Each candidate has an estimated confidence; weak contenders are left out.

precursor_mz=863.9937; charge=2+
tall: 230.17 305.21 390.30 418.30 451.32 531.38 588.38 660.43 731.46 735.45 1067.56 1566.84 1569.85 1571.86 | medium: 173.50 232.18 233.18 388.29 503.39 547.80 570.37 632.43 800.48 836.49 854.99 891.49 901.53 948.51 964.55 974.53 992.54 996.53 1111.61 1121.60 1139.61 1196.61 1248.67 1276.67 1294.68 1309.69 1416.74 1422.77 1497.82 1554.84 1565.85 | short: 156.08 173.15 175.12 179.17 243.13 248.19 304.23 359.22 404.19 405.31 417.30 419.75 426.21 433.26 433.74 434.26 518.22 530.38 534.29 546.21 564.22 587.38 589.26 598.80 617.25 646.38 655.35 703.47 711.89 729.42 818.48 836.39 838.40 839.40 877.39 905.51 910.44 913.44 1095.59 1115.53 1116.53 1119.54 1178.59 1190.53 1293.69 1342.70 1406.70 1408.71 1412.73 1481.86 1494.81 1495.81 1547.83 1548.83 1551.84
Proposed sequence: (+304.21)-LLEAC(+57.02)TFHK(+304.21)
Match confidence: very high
Modified residues: a TMTpro tag on the N-terminus, carbamidomethylation on C5 and a TMTpro tag on K9
Chemical formula: C66[13C]14H129N15[15N]4O20S
Intensity explained: 65%
Bonds covered: 8 of 8
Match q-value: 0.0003
Assignments:
y1 451.32
b1 418.30
y2 588.38
tag ion 305.21
b3 660.43
a1 390.30
b2 531.38
y3 735.45
y6 1067.56
b4 731.46
b6 992.54
b5 891.49
y5 996.53
y4 836.49
y7 1196.61
y8 1309.69
b7 1139.61
b8 1276.67
b7-18 1121.60
a7 1111.61
b6-18 974.53
a2 503.39
a3 632.43
a8 1248.67
a6 964.55
y2-18 570.37
prec-18(2+) 854.99
a4 703.47
y7-18 1178.59
C(+57.02)TFH internal 546.21
y4-18 818.48
y7(2+) 598.80
LE internal 243.13
y6(2+) 534.29
y8(2+) 655.35

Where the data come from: Source species: Rattus norvegicus. The sample: material: whole brain. Digestion was done with trypsin. MS/MS on Orbitrap Fusion, fragmentation by HCD.